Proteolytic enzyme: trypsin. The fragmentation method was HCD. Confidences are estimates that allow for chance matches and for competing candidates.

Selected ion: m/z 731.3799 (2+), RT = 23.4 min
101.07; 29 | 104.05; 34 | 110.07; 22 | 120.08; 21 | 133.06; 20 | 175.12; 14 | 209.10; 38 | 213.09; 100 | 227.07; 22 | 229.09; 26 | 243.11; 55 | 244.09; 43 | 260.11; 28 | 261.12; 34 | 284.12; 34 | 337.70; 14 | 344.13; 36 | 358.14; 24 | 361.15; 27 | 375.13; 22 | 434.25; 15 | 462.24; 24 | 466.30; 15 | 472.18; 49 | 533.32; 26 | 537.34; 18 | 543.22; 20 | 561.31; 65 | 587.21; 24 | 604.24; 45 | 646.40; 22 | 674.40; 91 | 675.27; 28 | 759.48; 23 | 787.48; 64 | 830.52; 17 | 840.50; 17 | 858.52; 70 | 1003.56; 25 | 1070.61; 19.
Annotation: 133.06 = y1 +N, 261.12 = y2 +Q, 604.24 = y5 +PDM, 675.27 = y6 +A, 209.10 = b2 +HA, 462.24 = b5 +GPV, 561.31 = b6 +V, 674.40 = b7 +L, 337.70 = b7^2, 787.48 = b8 +I, 858.52 = b9 +A, 243.11 = y2-H2O, 244.09 = y2-NH3, 375.13 = y3-NH3, 587.21 = y5-NH3, 434.25 = a5, 533.32 = a6, 646.40 = a7, 759.48 = a8, 830.52 = a9, 213.09 = int PD, 260.11 = int MQ, 284.12 = int APD, 344.13 = int PDM, 472.18 = int PDMQ, 101.07 = imm. Q, 104.05 = imm. M, 110.07 = imm. H
Peptide call: HAGPVVLIAPDMQN
Match probability: 99%
Alternative assignments: n/a
Mods: none | Formula: C64H104N18O19S | Intensity explained: 81% | Backbone bonds with an ion: 8 of 13 | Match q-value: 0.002 | Measured neutral mass: 1460.745 Da | Termini: one end was not made by the enzyme | Residues the ladder does not order: H1-A2, G3-V5, P10-M12